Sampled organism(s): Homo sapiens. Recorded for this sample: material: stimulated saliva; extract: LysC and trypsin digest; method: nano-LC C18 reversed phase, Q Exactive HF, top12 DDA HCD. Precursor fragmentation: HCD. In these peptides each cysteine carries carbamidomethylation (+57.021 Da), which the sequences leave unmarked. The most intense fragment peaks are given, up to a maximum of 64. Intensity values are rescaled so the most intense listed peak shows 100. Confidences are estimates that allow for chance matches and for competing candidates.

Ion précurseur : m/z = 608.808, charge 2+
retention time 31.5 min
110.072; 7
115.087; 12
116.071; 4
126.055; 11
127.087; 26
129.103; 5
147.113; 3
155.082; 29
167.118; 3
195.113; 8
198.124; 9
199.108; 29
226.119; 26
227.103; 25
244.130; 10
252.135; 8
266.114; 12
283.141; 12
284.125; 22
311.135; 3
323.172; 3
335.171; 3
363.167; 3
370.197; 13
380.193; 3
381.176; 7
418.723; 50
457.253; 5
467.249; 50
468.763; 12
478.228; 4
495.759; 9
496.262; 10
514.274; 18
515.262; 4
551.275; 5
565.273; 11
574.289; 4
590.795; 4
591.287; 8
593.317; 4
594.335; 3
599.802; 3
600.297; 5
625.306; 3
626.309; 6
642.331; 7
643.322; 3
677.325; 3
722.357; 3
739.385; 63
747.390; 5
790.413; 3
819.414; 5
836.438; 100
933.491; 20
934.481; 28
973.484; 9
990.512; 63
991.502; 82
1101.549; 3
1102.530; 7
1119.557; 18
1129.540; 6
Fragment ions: 244.130: y2 | 457.253: y4 | 514.274: y5 | 642.331: y6 | 739.385: y7 | 370.197: y7²⁺ | 836.438: y8 | 418.723: y8²⁺ | 933.491: y9 | 467.249: y9²⁺ | 990.512: y10 | 495.759: y10²⁺ | 1119.557: y11 | 227.103: b2 | 284.125: b3 | 381.176: b4 | 478.228: b5 | 973.484: b10 | 226.119: y2-H2O | 625.306: y6-NH3 | 722.357: y7-NH3 | 819.414: y8-NH3 | 1102.530: y11-NH3 | 266.114: b3-H2O | 363.167: b4-H2O | 199.108: a2 | 599.802: p-H2O²⁺ | 600.297: p-NH3²⁺ | 127.087: int GP-CO | 155.082: int GP | 167.118: int PP-CO | 195.113: int PP | 252.135: int GPP | 283.141: int PQG | 323.172: int PPQ | 380.193: int PPQG | 496.262: int PQGGR | 593.317: int PPQGGR
First choice: PQ[Deamidated]GPPPQGGRPQ
Confidence: 99%
Elemental formula: C52H81N17O17; Explained intensity: 74%; Bond coverage: 9 of 11; Protein's organism: Homo sapiens; Measured neutral mass: 1215.601 Da